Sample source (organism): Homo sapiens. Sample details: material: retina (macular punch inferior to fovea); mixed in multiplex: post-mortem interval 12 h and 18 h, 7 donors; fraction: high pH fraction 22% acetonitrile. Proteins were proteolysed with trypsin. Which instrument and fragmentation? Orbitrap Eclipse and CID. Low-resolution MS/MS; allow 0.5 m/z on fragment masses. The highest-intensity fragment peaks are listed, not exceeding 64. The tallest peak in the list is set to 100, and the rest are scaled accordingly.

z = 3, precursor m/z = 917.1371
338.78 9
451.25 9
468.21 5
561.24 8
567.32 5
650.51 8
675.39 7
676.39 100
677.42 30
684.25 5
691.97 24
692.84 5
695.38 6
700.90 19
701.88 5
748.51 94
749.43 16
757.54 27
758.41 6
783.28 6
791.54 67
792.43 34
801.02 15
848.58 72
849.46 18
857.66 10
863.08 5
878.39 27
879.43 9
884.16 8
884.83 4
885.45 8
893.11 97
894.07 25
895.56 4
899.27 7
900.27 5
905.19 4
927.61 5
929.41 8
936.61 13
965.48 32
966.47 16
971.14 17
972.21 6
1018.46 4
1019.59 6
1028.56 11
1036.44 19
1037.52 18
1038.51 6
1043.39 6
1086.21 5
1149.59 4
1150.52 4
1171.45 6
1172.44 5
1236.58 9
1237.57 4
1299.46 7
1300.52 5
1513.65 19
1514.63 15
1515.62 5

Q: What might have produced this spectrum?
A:
1. (tmtpro)-SYEC(cam)QAQQTISLASSDPQK(tmtpro) (secure)

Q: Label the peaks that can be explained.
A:
y3 2+ 338.78
y1 451.25
y2-H2O 561.24
b8 2+ 650.51
y10 2+ 675.39
y3 676.39
y3 iso1 677.42
b3 684.25
b9-H2O 2+ 691.97
b9 2+ 700.90
b10-H2O 2+ 748.51
b10 2+ 757.54
y4 791.54
y4 iso1 792.43
b11 2+ 801.02
b12-H2O 2+ 848.58
b12 2+ 857.66
y5 878.39
y5 iso1 879.43
b13-H2O 2+ 884.16
b13 2+ 893.11
b14 2+ 936.61
y6 965.48
y6 iso1 966.47
b15-H2O 2+ 971.14
y7-H2O 1018.46
b16-H2O 2+ 1028.56
y7 1036.44
b6 1043.39
b17 2+ 1086.21
y8 1149.59
b7 1171.45
b7 iso1 1172.44
y9 1236.58
y9 iso1 1237.57
b8 1299.46
b8 iso1 1300.52
b10 1513.65
b10 iso1 1514.63

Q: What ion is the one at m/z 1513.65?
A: mz=1513.65; ion=b10; description=the first 10 residues (SYECQAQQTI), charge 1+

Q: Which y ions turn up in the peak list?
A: y1, y3, y4, y5, y6, y7, y8, y9 and y10.